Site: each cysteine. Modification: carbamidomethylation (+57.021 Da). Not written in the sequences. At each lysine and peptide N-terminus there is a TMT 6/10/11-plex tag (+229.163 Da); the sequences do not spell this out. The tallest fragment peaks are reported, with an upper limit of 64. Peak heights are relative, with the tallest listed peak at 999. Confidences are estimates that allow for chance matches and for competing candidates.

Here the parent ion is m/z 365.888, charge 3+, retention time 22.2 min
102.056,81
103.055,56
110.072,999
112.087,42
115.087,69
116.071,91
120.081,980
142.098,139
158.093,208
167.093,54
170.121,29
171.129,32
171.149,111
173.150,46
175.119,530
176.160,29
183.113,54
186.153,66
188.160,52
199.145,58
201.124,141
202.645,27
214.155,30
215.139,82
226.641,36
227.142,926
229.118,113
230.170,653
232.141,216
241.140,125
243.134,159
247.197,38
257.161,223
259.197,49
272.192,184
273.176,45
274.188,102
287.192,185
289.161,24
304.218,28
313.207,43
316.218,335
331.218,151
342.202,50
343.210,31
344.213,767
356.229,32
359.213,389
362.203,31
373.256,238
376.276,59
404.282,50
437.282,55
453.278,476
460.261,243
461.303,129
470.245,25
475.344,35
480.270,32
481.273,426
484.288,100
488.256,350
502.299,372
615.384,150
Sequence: GGHLEVVR (99%)
Molecular formula: C45[13C]4H83N14[15N]O13
Intensity explained: 59%
Cleavages seen: 7 of 7
From protein: Ankyrin repeat domain-containing protein 2 (Ankrd2, Q9WV06)
Measured neutral mass: 1094.642 Da
What each peak is: y1 (175.119), y2 (274.188), y3 (373.256), y4 (502.299), y5 (615.384), b1 (287.192), b2 (344.213), b3 (481.273), b3(2+) (241.140), b5(2+) (362.203), y1-NH3 (158.093), y2-NH3 (257.161), y3-NH3 (356.229), y4-H2O (484.288), a1 (259.197), a2 (316.218), a3 (453.278), VV-CO internal (171.149), VV internal (199.145), EV-CO internal (201.124), LE-CO internal (215.139), EV internal (229.118), LE internal (243.134), LEV internal (342.202), imm E (102.056), imm H (110.072), imm R-NH3 (112.087), intact tag (230.170)

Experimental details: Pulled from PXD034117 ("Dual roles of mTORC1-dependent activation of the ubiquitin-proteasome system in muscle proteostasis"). The sample comes from Mus musculus. The sample: material: skeletal muscle. The proteins had been digested by trypsin. Spectrometer: Q Exactive HF.